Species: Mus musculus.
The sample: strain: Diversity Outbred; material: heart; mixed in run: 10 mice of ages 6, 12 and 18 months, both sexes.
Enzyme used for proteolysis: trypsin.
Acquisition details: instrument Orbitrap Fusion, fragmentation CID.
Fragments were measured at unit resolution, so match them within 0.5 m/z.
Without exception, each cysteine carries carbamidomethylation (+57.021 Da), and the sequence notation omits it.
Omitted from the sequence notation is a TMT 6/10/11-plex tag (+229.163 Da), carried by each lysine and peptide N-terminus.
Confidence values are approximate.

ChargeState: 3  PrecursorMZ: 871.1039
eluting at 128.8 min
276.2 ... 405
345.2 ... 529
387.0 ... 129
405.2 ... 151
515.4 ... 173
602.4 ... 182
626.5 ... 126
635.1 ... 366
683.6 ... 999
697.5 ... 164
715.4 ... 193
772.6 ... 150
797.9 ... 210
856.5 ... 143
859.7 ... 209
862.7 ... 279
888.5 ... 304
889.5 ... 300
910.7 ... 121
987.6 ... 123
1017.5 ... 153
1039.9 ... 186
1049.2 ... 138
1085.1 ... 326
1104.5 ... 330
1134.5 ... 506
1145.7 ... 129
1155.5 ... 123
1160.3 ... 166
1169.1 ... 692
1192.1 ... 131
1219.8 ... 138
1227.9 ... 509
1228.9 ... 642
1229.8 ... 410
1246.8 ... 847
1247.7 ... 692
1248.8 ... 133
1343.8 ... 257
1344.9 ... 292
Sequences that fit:
1. DVASLGSQLQDTQELLQEETR plus a sodium ion in place of a proton (+21.982 Da), site not determined | 90%
Protein match: Myosin-11 (Myh11, O08638)
Measured neutral mass: 2610.290 Da
Fragment annotation: 276.2 y2, 345.2 b1, 405.2 y3, 515.4 b3, 602.4 b4, 683.6 b11^2, 697.5 b5-H2O, 715.4 b5, 772.6 b6, 797.9 b13^2, 859.7 b7, 862.7 b14^2, 888.5 y7, 987.6 b8, 1017.5 y8, 1039.9 b17^2, 1049.2 y18^2, 1104.5 b18^2, 1134.5 y20^2, 1145.7 y9, 1228.9 b10, 1229.8 b10 isotope, 1246.8 y10, 1247.7 y10 isotope